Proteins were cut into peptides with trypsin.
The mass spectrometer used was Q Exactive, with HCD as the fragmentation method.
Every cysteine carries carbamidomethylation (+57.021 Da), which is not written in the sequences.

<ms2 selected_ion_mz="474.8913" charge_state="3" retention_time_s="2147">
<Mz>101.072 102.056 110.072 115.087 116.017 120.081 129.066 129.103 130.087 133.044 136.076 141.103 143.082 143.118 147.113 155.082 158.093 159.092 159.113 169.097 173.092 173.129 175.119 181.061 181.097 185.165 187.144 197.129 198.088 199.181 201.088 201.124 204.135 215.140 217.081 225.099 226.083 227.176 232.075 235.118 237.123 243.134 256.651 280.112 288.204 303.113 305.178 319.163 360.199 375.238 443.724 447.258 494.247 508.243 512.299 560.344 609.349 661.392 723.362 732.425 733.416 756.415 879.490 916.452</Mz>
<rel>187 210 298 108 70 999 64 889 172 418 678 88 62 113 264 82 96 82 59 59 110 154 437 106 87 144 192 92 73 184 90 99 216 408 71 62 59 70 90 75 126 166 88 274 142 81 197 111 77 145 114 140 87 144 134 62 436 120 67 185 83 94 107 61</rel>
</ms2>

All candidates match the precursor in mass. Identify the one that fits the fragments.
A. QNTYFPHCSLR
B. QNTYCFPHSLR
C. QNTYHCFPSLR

It is B, QNTYCFPHSLR. Matching the b and y ions to the spectrum gives 4 for A, 9 for B and 4 for C.

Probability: 99%
Fragment annotation: y1+ at 175.119; y2+ at 288.204; y3+ at 375.238; y4+ at 512.299; y4++ at 256.651; y5+ at 609.349; y5++ at 305.178; y6+ at 756.415; y7+ at 916.452; y1-NH3+ at 158.093; b2-H2O+ at 225.099; b2-NH3+ at 226.083; a1+ at 101.072; imm(H) at 110.072; imm(F) at 120.081; imm(C(cam)) at 133.044; imm(Y) at 136.076